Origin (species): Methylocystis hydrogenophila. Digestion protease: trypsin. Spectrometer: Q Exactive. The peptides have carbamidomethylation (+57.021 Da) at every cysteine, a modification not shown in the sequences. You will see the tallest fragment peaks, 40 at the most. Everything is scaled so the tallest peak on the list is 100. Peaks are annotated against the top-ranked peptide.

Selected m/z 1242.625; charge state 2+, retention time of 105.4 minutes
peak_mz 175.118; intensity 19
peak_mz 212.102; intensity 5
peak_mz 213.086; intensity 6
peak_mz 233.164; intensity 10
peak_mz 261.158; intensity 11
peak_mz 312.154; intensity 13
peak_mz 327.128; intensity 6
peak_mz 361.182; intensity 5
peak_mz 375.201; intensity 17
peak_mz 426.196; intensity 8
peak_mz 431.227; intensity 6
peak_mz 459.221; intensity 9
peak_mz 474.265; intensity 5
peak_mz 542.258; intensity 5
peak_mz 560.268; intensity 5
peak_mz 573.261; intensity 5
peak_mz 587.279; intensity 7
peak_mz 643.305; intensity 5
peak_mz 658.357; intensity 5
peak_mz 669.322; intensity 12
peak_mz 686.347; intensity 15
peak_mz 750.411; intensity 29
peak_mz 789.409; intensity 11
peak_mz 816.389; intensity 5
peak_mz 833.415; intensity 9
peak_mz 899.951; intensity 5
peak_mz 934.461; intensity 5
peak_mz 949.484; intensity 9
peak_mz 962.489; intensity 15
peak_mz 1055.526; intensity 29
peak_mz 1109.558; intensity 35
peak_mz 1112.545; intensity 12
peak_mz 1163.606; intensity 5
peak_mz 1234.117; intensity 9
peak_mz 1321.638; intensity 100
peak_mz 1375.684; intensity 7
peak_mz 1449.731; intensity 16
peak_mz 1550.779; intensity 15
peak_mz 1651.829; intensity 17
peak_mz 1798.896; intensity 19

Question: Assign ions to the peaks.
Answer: 175.12 -> y1 +R | 361.18 -> y3 +AD | 474.27 -> y4 +L | 750.41 -> y6 +YL | 962.49 -> y8 +PD | 1109.56 -> y9 +F | 1321.64 -> y11 +PD | 1449.73 -> y12 +K | 1550.78 -> y13 +T | 1651.83 -> y14 +T | 1798.90 -> y15 +F | 899.95 -> y15^2+ | 949.48 -> y16^2+ +V | 1055.53 -> y18^2+ +PD | 1112.55 -> y19^2+ +N | 261.16 -> b2 +FL | 375.20 -> b3 +N | 587.28 -> b5 +PD | 686.35 -> b6 +V | 833.42 -> b7 +F | 934.46 -> b8 +T | 1163.61 -> b10 +TK | 1375.68 -> b12 +PD | 669.32 -> b6-NH3 | 816.39 -> b7-NH3 | 233.16 -> a2 | 658.36 -> a6 | 1234.12 -> precursor-NH3^2+ | 212.10 -> int(NP) | 213.09 -> int(PD) | 312.15 -> int(PDV) | 327.13 -> int(NPD) | 426.20 -> int(NPDV) | 459.22 -> int(PDVF) | 560.27 -> int(PDVFT)

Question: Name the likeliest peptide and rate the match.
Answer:
- FLNPDVFTTKPDFPDYLLADR [99%]

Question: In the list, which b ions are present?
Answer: b2, b3, b5, b6, b7, b8, b10 and b12.

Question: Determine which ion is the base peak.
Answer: It is y11 at m/z 1321.638: the last 11 residues (PDFPDYLLADR), charge 1+.

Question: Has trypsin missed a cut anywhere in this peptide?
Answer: No.